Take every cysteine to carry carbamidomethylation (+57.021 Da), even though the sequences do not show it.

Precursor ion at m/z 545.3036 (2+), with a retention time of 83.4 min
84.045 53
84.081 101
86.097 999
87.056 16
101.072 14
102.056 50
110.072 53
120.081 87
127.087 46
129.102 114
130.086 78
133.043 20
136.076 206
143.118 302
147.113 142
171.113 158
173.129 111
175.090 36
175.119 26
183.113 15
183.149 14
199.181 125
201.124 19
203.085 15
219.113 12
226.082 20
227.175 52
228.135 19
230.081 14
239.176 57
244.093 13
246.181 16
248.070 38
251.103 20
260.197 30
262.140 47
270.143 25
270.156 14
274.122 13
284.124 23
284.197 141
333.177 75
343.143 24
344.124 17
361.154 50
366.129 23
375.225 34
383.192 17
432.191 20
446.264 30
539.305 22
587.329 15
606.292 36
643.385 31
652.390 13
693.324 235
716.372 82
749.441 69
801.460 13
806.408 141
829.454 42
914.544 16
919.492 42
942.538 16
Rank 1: GLLLSCIADK
Estimated confidence: 0.99
Could also be: none close
PTMs: only the fixed ones
Explained intensity: 71%
Bonds covered: 8 of 9
Protein match: 2-oxoisovalerate dehydrogenase subunit beta, mitochondrial (bckdhb, A0A8C4E114)
Protein positions: 223-232
Observed mass: 1088.593 Da
Marked peaks:
mz,ion
86.097,L/I immonium
143.118,a2
693.324,y6
171.113,b2
147.113,y1
806.408,y7
284.197,b3
199.181,int(LL-CO)
129.102,y1-H2O
173.129,int(LS-CO)
84.081,K-NH3 immonium
130.086,y1-NH3
333.177,y3
227.175,int(LL)
361.154,int(LSC)
262.140,y2
919.492,y8
248.070,int(SC)
606.292,y5
446.264,y4
343.143,int(LSC-H2O)
432.191,int(SCIA)
133.043,C(cam) immonium
201.124,int(LS)
183.113,int(LS-H2O)
274.122,int(CI)

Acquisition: Taxonomy: Dicentrarchus labrax. Liver protein extracted in urea/thiourea/CHAPS, 2-D cleanup, SP3 preparation, Trypsin/LysC digestion; nanoLC on 50 cm C18 EASY-Spray column coupled to Q Exactive, positive DDA top-10 HCD; TOP3 precursor-intensity label-free quantification. The sample: material: liver; time: 85 days of feeding. Peptides were generated by digestion with trypsin. Spectra from Q Exactive.